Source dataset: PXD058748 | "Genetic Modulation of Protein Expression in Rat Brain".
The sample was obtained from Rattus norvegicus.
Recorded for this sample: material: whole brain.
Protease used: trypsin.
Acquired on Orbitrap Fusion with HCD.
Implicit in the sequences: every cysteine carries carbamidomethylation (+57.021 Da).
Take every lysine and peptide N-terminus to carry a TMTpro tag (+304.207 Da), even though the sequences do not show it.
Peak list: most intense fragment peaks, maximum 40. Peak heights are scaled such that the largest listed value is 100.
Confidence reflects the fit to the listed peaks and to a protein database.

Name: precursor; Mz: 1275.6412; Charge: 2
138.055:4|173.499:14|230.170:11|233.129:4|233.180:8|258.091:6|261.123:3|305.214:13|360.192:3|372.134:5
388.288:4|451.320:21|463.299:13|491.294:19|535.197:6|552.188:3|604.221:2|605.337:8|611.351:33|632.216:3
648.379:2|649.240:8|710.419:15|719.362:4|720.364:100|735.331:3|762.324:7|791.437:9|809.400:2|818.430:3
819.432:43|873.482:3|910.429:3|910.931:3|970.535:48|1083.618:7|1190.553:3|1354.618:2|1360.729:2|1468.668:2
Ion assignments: 451.32 -> y1; 611.35 -> y2; 710.42 -> y3; 873.48 -> y4; 970.54 -> y5; 1083.62 -> y6; 1360.73 -> y8; 491.29 -> b1; 605.34 -> b2; 720.36 -> b3; 819.43 -> b4; 1190.55 -> b7; 463.30 -> a1; 791.44 -> a4; 233.13 -> int. PY-CO; 258.09 -> int. PC; 261.12 -> int. PY; 360.19 -> int. PYV; 372.13 -> int. PCN; 535.20 -> int. PCNY; 552.19 -> int. CNYN; 649.24 -> int. PCNYN; 762.32 -> int. PCNYNL; 305.21 -> intact tag
Best candidate: WNDVPCNYNLPYVCK
Posterior probability: 99%
Formula: C103[13C]14H174N24[15N]4O31S2 | Intensity explained: 84% | Bond coverage: 11 of 14 | Protein's organism: Rattus norvegicus | Measured neutral mass: 2549.268 Da | Stretches of unproven order: P5-N7, Y8-N9